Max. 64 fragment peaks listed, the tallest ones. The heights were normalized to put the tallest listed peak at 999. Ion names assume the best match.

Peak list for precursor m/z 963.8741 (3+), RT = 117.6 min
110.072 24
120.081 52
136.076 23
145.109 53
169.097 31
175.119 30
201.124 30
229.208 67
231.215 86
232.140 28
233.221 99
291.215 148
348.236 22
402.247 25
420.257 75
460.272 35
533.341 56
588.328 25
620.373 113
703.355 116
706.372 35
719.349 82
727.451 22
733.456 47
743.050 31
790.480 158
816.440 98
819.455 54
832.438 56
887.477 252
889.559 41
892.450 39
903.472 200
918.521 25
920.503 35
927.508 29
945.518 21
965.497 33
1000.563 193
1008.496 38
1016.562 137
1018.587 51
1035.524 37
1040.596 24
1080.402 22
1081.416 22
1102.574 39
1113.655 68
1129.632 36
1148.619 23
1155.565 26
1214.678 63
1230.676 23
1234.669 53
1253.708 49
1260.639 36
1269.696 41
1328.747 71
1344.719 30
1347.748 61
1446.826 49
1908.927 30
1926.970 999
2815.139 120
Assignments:
291.215 → y1+
420.257 → y2+
533.341 → y3+
620.373 → y4+
733.456 → y5+
790.480 → y6+
889.559 → y7+
1018.587 → y8+
1234.669 → y10+
1347.748 → y11+
1446.826 → y12+
719.349 → b5+
832.438 → b6+
903.472 → b7+
1016.562 → b8+
1129.632 → b9+
1230.676 → b10+
1344.719 → b12+
402.247 → y2-H2O+
1328.747 → y24-H2O++
1269.696 → b11-H2O+
145.109 → tag ion
Possible sequences:
#1 [+144.1021]-AM[+15.9949]LQDIAILTGGVVISEEVGLSLEK[+144.1021], probability 0.99
Mods: an iTRAQ 4-plex tag on the N-terminus, oxidation on M2 and an iTRAQ 4-plex tag on K25; Chemical formula: C122[13C]6H221N29[15N]2O41S; Intensity explained: 34%; Bonds covered: 18 of 24; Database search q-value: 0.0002; From protein: Chaperonin GroEL (groEL, Q5F541); Location: 287-311; Species: Neisseria gonorrhoeae; Residues whose order the peaks leave open: A1-D5, S16-E17

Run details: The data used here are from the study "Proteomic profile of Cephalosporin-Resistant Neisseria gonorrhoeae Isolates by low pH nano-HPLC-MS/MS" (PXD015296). Sample: Neisseria gonorrhoeae. The sample: material: cells; medium: GC agar; time: 20 h growth; extract: whole-cell lysate, tryptic peptides; itraq channels: reference strain ATCC 49226 (114) and three cephalosporin-resistant clinical isolates (115, 116, 117). The peptides come from proteins digested with trypsin. MS used: Q Exactive.